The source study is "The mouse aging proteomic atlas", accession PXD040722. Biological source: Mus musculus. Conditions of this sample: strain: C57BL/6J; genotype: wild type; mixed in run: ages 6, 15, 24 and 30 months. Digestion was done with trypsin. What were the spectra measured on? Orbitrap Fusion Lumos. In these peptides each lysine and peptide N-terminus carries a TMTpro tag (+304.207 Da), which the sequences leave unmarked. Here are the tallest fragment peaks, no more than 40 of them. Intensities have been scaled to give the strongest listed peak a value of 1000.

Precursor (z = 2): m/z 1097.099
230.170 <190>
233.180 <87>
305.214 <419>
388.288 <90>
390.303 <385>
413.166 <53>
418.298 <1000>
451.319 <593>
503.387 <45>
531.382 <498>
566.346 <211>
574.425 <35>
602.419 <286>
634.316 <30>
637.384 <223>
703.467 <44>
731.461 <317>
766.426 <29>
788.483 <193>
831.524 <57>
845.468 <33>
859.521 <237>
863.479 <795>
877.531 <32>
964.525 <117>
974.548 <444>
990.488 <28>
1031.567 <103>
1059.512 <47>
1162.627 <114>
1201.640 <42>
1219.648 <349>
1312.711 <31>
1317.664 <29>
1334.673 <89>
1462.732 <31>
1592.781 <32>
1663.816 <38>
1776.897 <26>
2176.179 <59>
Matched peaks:
  451.319 y1+
  566.346 y2+
  637.384 y3+
  766.426 y4+
  863.479 y5+
  964.525 y6+
  1162.627 y8+
  1219.648 y9+
  1334.673 y10+
  1462.732 y12+
  418.298 b1+
  531.382 b2+
  602.419 b3+
  731.461 b4+
  788.483 b5+
  859.521 b6+
  974.548 b7+
  1031.567 b8+
  845.468 y5-H2O+
  1201.640 y9-H2O+
  1312.711 b11-H2O+
  390.303 a1+
  503.387 a2+
  574.425 a3+
  703.467 a4+
  831.524 a6+
  413.166 int. PEAD
  305.214 intact tag
Assignment: IIAEGAN(deam)GPTTPEADK
Conf.: confident, 99%
Other contenders: nothing close
Elemental formula: C83[13C]14H159N19[15N]4O33; Calculated monoisotopic mass: 2192.1822 Da; Protein: Glutamate dehydrogenase 1, mitochondrial (Glud1, P26443); Residues: 400-415; Precursor neutral mass: 2192.183 Da